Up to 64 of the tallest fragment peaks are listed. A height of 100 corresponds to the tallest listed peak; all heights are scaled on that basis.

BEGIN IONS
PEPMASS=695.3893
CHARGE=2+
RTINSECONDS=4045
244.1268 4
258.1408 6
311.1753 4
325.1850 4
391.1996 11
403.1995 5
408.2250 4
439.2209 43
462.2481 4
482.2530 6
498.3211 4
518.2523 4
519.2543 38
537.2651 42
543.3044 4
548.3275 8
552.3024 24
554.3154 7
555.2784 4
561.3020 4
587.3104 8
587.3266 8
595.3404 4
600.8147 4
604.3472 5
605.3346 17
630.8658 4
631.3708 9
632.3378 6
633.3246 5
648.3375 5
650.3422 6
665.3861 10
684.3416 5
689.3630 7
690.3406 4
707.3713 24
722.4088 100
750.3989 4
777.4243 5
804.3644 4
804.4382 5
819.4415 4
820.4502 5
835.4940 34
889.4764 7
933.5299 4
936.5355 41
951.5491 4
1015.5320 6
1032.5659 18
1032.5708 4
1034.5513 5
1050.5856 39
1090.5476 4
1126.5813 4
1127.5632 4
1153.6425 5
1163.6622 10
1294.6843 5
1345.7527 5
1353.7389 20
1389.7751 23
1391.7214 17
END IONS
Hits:
1. EPLNTIGLIYEK, 99%
Theoretical neutral mass: 1388.7551 Da; Precursor mass error: +6.4 ppm; Matched intensity: 54%; Protein's organism: Homo sapiens; Precursor neutral mass: 1388.764 Da
Ions assigned: 439.2209 y3, 552.3024 y4, 665.3861 y5, 722.4088 y6, 835.4940 y7, 936.5355 y8, 1050.5856 y9, 1163.6622 y10, 630.8658 y11++, 555.2784 b5, 951.5491 b9, 258.1408 y2-H2O, 1032.5708 y9-H2O, 537.2651 b5-H2O, 707.3713 b7-H2O, 820.4502 b8-H2O, 933.5299 b9-H2O, 325.1850 PLN internal

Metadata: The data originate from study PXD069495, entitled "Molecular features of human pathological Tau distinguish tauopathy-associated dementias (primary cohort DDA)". The origin of the sample is Homo sapiens. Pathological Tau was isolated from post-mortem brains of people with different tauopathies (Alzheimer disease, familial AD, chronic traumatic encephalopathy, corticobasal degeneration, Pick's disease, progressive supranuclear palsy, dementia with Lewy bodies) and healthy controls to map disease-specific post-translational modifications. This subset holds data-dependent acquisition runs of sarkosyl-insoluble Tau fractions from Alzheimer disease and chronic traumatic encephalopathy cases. Sample details: material: cerebral cortex; clinical group: chronic traumatic encephalopathy; extract: sarkosyl-insoluble fraction. The protein sample was treated with trypsin for digestion. Instrument: timsTOF Pro.